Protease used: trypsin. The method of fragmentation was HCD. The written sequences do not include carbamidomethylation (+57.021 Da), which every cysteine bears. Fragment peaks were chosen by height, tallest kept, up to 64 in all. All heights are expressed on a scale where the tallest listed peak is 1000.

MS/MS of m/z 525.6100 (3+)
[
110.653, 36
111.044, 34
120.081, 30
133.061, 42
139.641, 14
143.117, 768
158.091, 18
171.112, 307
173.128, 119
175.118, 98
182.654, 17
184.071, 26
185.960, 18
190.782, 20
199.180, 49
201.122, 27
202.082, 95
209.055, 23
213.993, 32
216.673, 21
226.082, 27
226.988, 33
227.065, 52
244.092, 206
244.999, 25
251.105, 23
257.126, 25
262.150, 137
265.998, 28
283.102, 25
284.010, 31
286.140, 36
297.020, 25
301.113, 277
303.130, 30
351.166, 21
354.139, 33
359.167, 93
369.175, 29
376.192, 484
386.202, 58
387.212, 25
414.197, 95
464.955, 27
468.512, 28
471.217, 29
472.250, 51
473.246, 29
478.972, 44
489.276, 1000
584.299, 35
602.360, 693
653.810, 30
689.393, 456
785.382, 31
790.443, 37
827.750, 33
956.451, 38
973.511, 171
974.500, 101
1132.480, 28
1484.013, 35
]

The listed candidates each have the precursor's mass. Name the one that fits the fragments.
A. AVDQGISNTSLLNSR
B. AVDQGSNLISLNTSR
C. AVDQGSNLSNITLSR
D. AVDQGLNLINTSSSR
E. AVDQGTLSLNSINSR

A, namely AVDQGISNTSLLNSR. b and y ions matched in the spectrum: 13 for A, 8 for B, 8 for C, 7 for D and 8 for E.

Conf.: 0.99
Marked peaks: y1 175.118; y2 262.150; y3 376.192; y4 489.276; y5 602.360; y6 689.393; y7 790.443; b2 171.112; b3 286.140; b4 414.197; b5 471.217; b6 584.299; b8 785.382; y1-NH3 158.091; y3-NH3 359.167; y4-NH3 472.250; y7-NH3++ 387.212; y9-H2O 973.511; a2 143.117; a4 386.202; int(IS-CO) 173.128; int(SN-H2O) 184.071; int(IS) 201.122; int(SN) 202.082; int(DQ) 244.092; int(DQG) 301.113; int(SNT) 303.130